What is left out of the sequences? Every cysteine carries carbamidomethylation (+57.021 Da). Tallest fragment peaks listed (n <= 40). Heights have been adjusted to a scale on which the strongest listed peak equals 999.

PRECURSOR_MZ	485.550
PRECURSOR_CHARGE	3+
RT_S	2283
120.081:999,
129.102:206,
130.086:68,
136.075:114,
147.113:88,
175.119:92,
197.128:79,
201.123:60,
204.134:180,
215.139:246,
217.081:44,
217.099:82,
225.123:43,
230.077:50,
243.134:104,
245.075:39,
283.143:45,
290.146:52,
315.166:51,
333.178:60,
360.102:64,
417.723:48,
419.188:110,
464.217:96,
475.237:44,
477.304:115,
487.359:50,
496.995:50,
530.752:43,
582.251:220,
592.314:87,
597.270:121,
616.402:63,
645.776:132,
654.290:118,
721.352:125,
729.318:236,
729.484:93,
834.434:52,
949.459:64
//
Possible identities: {"FNDEDIEKMEGK": 0.90}
Modified residues: none | Protein match: Ubiquitin carboxyl-terminal hydrolase 48 (USP48, Q86UV5) | Residues whose order the peaks leave open: D3-E4
Assigned peaks: 120.081 is imm F | 129.102 is y1-H2O | 130.086 is y1-NH3 | 147.113 is y1 | 204.134 is y2 | 215.139 is internal-IE-CO | 217.081 is internal-DE-CO | 225.123 is internal-IE-H2O | 230.077 is internal-ND | 243.134 is internal-IE | 245.075 is internal-DE | 315.166 is y3-H2O | 333.178 is y3 | 360.102 is internal-DED | 417.723 is y7²⁺ | 464.217 is y4 | 475.237 is y8²⁺ | 530.752 is y9-H2O²⁺ | 592.314 is y5 | 597.270 is y10²⁺ | 645.776 is b11-H2O²⁺ | 654.290 is y11²⁺ | 721.352 is y6 | 834.434 is y7 | 949.459 is y8

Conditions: Sample: Homo sapiens. Proteolytic enzyme: trypsin. Ions fragmented via HCD.